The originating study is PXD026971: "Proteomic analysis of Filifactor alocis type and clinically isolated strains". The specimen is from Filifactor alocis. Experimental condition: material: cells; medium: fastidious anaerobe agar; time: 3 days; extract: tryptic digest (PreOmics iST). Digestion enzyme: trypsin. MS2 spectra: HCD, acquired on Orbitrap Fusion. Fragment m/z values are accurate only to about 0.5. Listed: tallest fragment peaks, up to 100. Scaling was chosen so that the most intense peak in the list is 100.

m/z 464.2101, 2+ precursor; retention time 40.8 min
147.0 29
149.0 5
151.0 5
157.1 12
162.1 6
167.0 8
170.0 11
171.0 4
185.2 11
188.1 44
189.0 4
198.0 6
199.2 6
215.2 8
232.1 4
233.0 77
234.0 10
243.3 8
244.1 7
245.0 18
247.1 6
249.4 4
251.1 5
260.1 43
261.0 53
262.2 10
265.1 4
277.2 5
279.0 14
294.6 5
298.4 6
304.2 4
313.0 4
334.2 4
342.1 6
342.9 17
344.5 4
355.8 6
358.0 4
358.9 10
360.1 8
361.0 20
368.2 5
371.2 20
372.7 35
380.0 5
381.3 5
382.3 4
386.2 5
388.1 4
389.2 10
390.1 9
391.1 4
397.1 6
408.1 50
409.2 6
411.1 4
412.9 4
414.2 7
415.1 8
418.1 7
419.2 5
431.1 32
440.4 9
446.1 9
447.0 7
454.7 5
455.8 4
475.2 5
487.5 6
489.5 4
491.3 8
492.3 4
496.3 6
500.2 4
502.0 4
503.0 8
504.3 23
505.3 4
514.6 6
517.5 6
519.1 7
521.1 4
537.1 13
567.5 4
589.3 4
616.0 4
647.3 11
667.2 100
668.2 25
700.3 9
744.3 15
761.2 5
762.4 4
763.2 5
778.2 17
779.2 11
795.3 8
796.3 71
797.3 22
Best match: MEYDEIK
Estimated probability: 99%
Modifications: none
Monoisotopic mass: 926.4055 Da
Error: +0.1 ppm
Bond coverage: 5 of 6
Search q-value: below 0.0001
Organism: Filifactor alocis
Measured neutral mass: 926.406 Da
Order not fixed by the main ion series: Y3-D4
Annotation: y5 (667.2), a2 (233.0), y6 (796.3), b2 (261.0), y2 (260.1), y1 (147.0), y6 isotope (797.3), y3-H2O (371.2), y3 (389.2), b6-H2O (763.2), b4-H2O (521.1)